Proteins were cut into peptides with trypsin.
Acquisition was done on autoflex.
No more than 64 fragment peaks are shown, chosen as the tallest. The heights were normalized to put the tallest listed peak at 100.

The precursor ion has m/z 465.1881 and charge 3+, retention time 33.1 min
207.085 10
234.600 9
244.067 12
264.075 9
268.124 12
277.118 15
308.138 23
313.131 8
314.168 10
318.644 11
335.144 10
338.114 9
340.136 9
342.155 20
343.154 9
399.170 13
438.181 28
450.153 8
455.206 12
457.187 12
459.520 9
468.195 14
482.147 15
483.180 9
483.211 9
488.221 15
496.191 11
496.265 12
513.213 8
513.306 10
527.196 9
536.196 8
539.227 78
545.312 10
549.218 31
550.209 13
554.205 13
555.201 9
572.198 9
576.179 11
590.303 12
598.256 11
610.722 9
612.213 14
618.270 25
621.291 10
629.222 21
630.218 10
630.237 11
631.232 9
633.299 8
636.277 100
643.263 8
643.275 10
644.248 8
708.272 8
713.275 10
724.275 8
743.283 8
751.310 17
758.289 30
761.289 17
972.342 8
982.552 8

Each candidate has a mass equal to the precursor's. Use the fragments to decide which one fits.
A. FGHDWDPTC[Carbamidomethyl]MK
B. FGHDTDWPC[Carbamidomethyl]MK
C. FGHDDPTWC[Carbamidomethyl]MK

Option: A; peptide: FGHDWDPTC[Carbamidomethyl]MK. b and y ions matched in the spectrum: 9 for A, 4 for B and 3 for C.

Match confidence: 99%
Assignments:
313.131	b5-H2O++
318.644	y5++
342.155	b3
438.181	y3
457.187	b4
459.520	precursor-NH3+++
496.191	internal-GHDW
539.227	y4
618.270	y5-H2O
636.277	y5
643.263	b5
751.310	y6
758.289	b6